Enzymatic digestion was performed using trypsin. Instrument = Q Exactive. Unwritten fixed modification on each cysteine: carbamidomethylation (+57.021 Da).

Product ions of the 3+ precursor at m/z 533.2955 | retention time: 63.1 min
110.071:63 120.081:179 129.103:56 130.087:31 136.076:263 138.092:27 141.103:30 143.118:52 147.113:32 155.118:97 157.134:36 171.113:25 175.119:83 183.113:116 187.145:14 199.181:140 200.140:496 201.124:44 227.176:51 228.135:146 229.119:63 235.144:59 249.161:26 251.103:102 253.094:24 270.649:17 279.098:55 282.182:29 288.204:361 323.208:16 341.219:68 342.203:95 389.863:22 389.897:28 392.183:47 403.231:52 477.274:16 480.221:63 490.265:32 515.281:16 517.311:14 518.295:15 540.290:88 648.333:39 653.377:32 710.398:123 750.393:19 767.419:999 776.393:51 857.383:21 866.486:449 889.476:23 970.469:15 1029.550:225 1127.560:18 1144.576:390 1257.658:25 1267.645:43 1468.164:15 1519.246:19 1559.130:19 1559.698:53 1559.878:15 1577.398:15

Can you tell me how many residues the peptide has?
The peptide is 14 residues long.

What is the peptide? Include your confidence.
NLIIDYVGGLHDLR
Assignment confidence: very strong

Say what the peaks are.
H immonium 110.071, Y immonium 136.076, y1 175.119, internal LI-CO 199.181, a2 200.140, internal ID-CO 201.124, internal LI 227.176, b2 228.135, internal ID 229.119, internal DY-CO 251.103, internal HD 253.094, y4++ 270.649, internal DY 279.098, y2 288.204, b3-H2O 323.208, b3 341.219, internal IID 342.203, internal IDY 392.183, y3 403.231, y9++ 515.281, y4 540.290, y5 653.377, y6 710.398, y7-NH3 750.393, y7 767.419, y8 866.486, y9 1029.550, y10-NH3 1127.560, y10 1144.576, y11 1257.658
Likely interfering peptide: VAELQGILGASATVDR (3+, m/z 533.96): b2 171.113, y4 490.265, y6 648.333, y8 776.393, y9 889.476